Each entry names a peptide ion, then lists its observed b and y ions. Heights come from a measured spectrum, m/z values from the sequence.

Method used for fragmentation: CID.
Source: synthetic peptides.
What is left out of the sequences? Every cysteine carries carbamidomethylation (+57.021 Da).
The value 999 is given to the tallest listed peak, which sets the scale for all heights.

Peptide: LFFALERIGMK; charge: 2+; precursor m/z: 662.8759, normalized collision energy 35
261.1598 : 195 <b2>
278.1533 : 35 <y2>
335.1747 : 131 <y3>
367.2049 : 9 <y6^2+>
408.2282 : 121 <b3>
423.7469 : 23 <y7^2+>
448.2588 : 123 <y4>
459.2655 : 67 <y8^2+>
479.2653 : 94 <b4>
524.3029 : 37 <b9^2+>
532.7997 : 999 <y9^2+>
589.8232 : 10 <b10^2+>
592.3494 : 41 <b5>
604.3599 : 345 <y5>
606.3339 : 329 <y10^2+>
721.3920 : 53 <b6>
733.4025 : 383 <y6>
846.4866 : 430 <y7>
877.4930 : 195 <b7>
917.5237 : 394 <y8>
990.5771 : 198 <b8>
1047.5986 : 179 <b9>
1064.5922 : 485 <y9>
1178.6390 : 246 <b10>
1211.6605 : 20 <y10>

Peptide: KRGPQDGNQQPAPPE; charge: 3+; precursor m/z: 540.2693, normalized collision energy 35
245.1132 : 179 <y2>
284.1717 : 2 <b5^2+>
285.2033 : 1 <b2>
342.1660 : 999 <y3>
342.2248 : 999 <b3>
370.1959 : 1 <b7^2+>
413.2031 : 4 <y4>
427.2174 : 64 <b8^2+>
439.2776 : 1 <b4>
510.2558 : 29 <y5>
555.2759 : 54 <b10^2+>
567.3362 : 1 <b5>
603.8024 : 1 <b11^2+>
639.3209 : 739 <b12^2+>
682.3631 : 8 <b6>
687.8473 : 290 <b13^2+>
736.3737 : 3 <b14^2+>
745.8528 : 7 <y14^2+>
766.3730 : 1 <y7>
853.4275 : 1 <b8>
880.4159 : 1 <y8>
937.4374 : 5 <y9>
981.4861 : 1 <b9>
1052.4644 : 1 <y10>
1109.5447 : 1 <b10>
1180.5229 : 1 <y11>
1206.5974 : 1 <b11>

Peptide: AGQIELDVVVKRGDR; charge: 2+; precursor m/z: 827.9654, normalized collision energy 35
257.1244 : 36 <b3>
290.1459 : 17 <y2>
347.1674 : 67 <y3>
370.2085 : 74 <b4>
415.2538 : 46 <y7^2+>
464.7880 : 513 <y8^2+>
499.2511 : 115 <b5>
503.2685 : 60 <y4>
522.3015 : 62 <y9^2+>
578.8435 : 248 <y10^2+>
612.3351 : 76 <b6>
631.3634 : 19 <y5>
643.3647 : 92 <y11^2+>
683.3961 : 46 <b13^2+>
727.3621 : 269 <b7>
730.4318 : 72 <y6>
740.9095 : 76 <b14^2+>
792.4468 : 339 <y14^2+>
925.4989 : 63 <b9>
928.5687 : 571 <y8>
1024.5674 : 61 <b10>
1043.5956 : 69 <y9>
1152.6624 : 26 <b11>
1156.6797 : 9 <y10>
1285.7223 : 19 <y11>
1308.7634 : 40 <b12>
1365.7849 : 40 <b13>
1480.8118 : 999 <b14>

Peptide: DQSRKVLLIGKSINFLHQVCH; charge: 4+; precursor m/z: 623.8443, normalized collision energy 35
208.0916 : 12 <y3^2+>
227.4360 : 468 <y5^3+>
238.8013 : 6 <b6^3+>
244.0928 : 91 <b2>
244.1166 : 91 <b4^2+>
265.1306 : 3 <y6^3+>
272.1208 : 3 <y4^2+>
276.4960 : 5 <b7^3+>
308.1641 : 10 <b5^2+>
314.1534 : 163 <y7^3+>
314.1907 : 163 <b8^3+>
316.1074 : 90 <y2>
331.1248 : 15 <b3>
340.6503 : 212 <y5^2+>
352.1678 : 9 <y8^3+>
357.6983 : 57 <b6^2+>
397.1923 : 104 <y6^2+>
413.5908 : 35 <b11^3+>
414.2403 : 81 <b7^2+>
415.1758 : 147 <y3>
442.6015 : 21 <b12^3+>
461.5714 : 65 <y11^3+>
470.7265 : 107 <y7^2+>
470.7823 : 107 <b8^2+>
480.5786 : 109 <y12^3+>
487.2259 : 52 <b4>
518.2733 : 284 <y13^3+>
518.3105 : 284 <b14^3+>
527.3244 : 332 <b9^2+>
527.7480 : 332 <y8^2+>
543.2344 : 180 <y4>
555.8351 : 194 <b10^2+>
555.9680 : 194 <y14^3+>
567.3333 : 132 <b15^3+>
584.2900 : 167 <y9^2+>
593.6627 : 134 <y15^3+>
605.0280 : 489 <b16^3+>
615.3209 : 316 <b5>
626.6855 : 11 <y16^3+>
627.8060 : 45 <y10^2+>
650.7143 : 321 <b17^3+>
663.3986 : 124 <b12^2+>
669.3838 : 41 <y17^3+>
680.2933 : 845 <y5>
691.8535 : 237 <y11^2+>
693.4005 : 441 <b18^3+>
714.3893 : 148 <b6>
720.3643 : 999 <y12^2+>
721.4175 : 230 <y18^3+>
726.4233 : 324 <b19^3+>
750.4282 : 183 <y19^3+>
776.9063 : 612 <y13^2+>
776.9621 : 612 <b14^2+>
779.7668 : 519 <b20^3+>
793.3774 : 195 <y6>
827.4734 : 216 <b7>
833.4483 : 210 <y14^2+>
850.4963 : 190 <b15^2+>
889.9904 : 86 <y15^2+>
907.0383 : 499 <b16^2+>
939.5245 : 129 <y16^2+>
940.4458 : 207 <y7>
940.5574 : 207 <b8>
1003.5720 : 17 <y17^2+>
1039.5970 : 10 <b18^2+>
1053.6415 : 97 <b9>
1054.4888 : 117 <y8>
1089.1313 : 60 <b19^2+>
1110.6630 : 30 <b10>
1167.5728 : 12 <y9>
1238.7579 : 15 <b11>
1254.6049 : 25 <y10>
1325.7899 : 2 <b12>
1438.8740 : 10 <b13>
1439.7212 : 1 <y12>
1813.0695 : 1 <b16>

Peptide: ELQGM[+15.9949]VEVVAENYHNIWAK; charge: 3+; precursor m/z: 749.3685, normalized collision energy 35
243.1339 : 7 <b2>
316.1818 : 10 <y5^2+>
371.1925 : 19 <b3>
404.2292 : 13 <y3>
428.2140 : 5 <b4>
466.2429 : 9 <y7^2+>
517.3133 : 10 <y4>
523.2643 : 21 <y8^2+>
575.2494 : 15 <b5>
587.7856 : 24 <y9^2+>
623.3042 : 92 <y10^2+>
631.3562 : 16 <y5>
672.8384 : 106 <y11^2+>
674.3178 : 58 <b6>
722.3726 : 231 <y12^2+>
768.4152 : 13 <y6>
786.8939 : 200 <y13^2+>
803.3604 : 6 <b7>
808.3747 : 3 <b14^2+>
836.4281 : 465 <y14^2+>
902.4288 : 19 <b8>
909.9458 : 136 <y15^2+>
921.9382 : 8 <b16^2+>
938.4565 : 999 <y16^2+>
1001.4972 : 40 <b9>
1002.4858 : 171 <y17^2+>
1045.5214 : 7 <y8>
1050.4963 : 28 <b18^2+>
1072.5343 : 19 <b10>
1174.5640 : 12 <y9>
1201.5769 : 3 <b11>
1245.6011 : 6 <y10>
1315.6199 : 1 <b12>

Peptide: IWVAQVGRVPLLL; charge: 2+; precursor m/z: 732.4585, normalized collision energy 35
245.1860 : 32 <y2>
300.1707 : 37 <b2>
358.2700 : 4 <y3>
384.2605 : 1 <y7^2+>
399.2391 : 26 <b3>
455.3228 : 534 <y4>
470.2762 : 18 <b4>
505.3007 : 26 <b9^2+>
533.3426 : 1 <y10^2+>
553.8271 : 60 <b10^2+>
554.3912 : 157 <y5>
582.8768 : 6 <y11^2+>
598.3348 : 28 <b5>
610.3691 : 263 <b11^2+>
666.9112 : 982 <b12^2+>
675.9164 : 7 <y12^2+>
697.4032 : 84 <b6>
710.4923 : 58 <y6>
754.4246 : 19 <b7>
767.5138 : 185 <y7>
866.5822 : 61 <y8>
910.5258 : 183 <b8>
994.6407 : 44 <y9>
1009.5942 : 999 <b9>
1065.6779 : 50 <y10>
1106.6470 : 4 <b10>
1164.7463 : 47 <y11>
1219.7310 : 90 <b11>
1332.8151 : 4 <b12>
1350.8256 : 1 <y12>

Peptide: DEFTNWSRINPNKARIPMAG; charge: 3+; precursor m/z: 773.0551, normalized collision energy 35
245.0768 : 109 <b2>
278.1169 : 14 <y3>
358.1996 : 14 <y7^2+>
375.1697 : 129 <y4>
392.1452 : 79 <b3>
422.2471 : 31 <y8^2+>
479.2686 : 19 <y9^2+>
488.2537 : 60 <y5>
493.1929 : 60 <b4>
518.7278 : 86 <b8^2+>
527.7949 : 318 <y10^2+>
575.2698 : 38 <b9^2+>
607.2358 : 62 <b5>
632.2913 : 69 <b10^2+>
641.3585 : 137 <y12^2+>
644.3549 : 143 <y6>
715.3920 : 525 <y7>
719.4090 : 134 <y13^2+>
762.9250 : 341 <y14^2+>
793.3151 : 111 <b6>
837.4052 : 66 <b14^2+>
843.4869 : 170 <y8>
855.9647 : 481 <y15^2+>
880.3472 : 66 <b7>
912.9861 : 624 <y16^2+>
915.4557 : 224 <b15^2+>
957.5298 : 185 <y9>
963.5099 : 999 <y17^2+>
971.9977 : 402 <b16^2+>
1020.5241 : 80 <b17^2+>
1037.0442 : 309 <y18^2+>
1054.5826 : 390 <y10>
1086.0443 : 212 <b18^2+>
1101.5654 : 7 <y19^2+>
1121.5630 : 22 <b19^2+>
1149.5323 : 99 <b9>
1168.6255 : 48 <y11>
1263.5753 : 296 <b10>
1281.7096 : 17 <y12>
1360.6281 : 11 <b11>
1474.6710 : 12 <b12>

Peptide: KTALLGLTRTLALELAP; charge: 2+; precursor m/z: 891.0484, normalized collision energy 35
300.1918 : 1 <y3>
301.1870 : 1 <b3>
429.2344 : 11 <y4>
492.2979 : 1 <y9^2+>
527.3552 : 10 <b5>
528.3322 : 4 <b10^2+>
542.3184 : 3 <y5>
584.3766 : 7 <b6>
599.3637 : 6 <y11^2+>
613.3555 : 6 <y6>
620.3928 : 12 <b12^2+>
676.9348 : 27 <b13^2+>
684.4165 : 12 <y13^2+>
697.4607 : 11 <b7>
726.4396 : 22 <y7>
741.4561 : 96 <b14^2+>
776.4771 : 61 <y15^2+>
797.9982 : 205 <b15^2+>
798.5084 : 205 <b8>
827.4873 : 39 <y8>
833.5167 : 999 <b16^2+>
954.6095 : 10 <b9>
983.5884 : 11 <y9>
1055.6571 : 13 <b10>
1084.6361 : 8 <y10>
1168.7412 : 18 <b11>
1197.7201 : 8 <y11>
1239.7783 : 13 <b12>
1254.7416 : 8 <y12>
1352.8624 : 29 <b13>
1367.8257 : 3 <y13>
1480.9098 : 2 <y14>
1481.9050 : 5 <b14>
1551.9469 : 3 <y15>
1594.9890 : 1 <b15>
1652.9945 : 2 <y16>
1666.0261 : 2 <b16>

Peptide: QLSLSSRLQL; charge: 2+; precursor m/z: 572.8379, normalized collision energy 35
242.1499 : 364 <b2>
260.1605 : 98 <y2>
308.6925 : 2 <y5^2+>
329.1819 : 60 <b3>
352.2085 : 7 <y6^2+>
373.2445 : 95 <y3>
386.7192 : 51 <b7^2+>
408.7505 : 64 <y7^2+>
442.2660 : 131 <b4>
443.2613 : 114 <b8^2+>
452.2665 : 83 <y8^2+>
507.2906 : 999 <b9^2+>
508.8086 : 34 <y9^2+>
529.2980 : 171 <b5>
529.3456 : 171 <y4>
616.3301 : 418 <b6>
616.3777 : 418 <y5>
703.4097 : 763 <y6>
772.4312 : 124 <b7>
816.4938 : 170 <y7>
885.5153 : 207 <b8>
903.5258 : 611 <y8>
1013.5738 : 15 <b9>
1016.6099 : 11 <y9>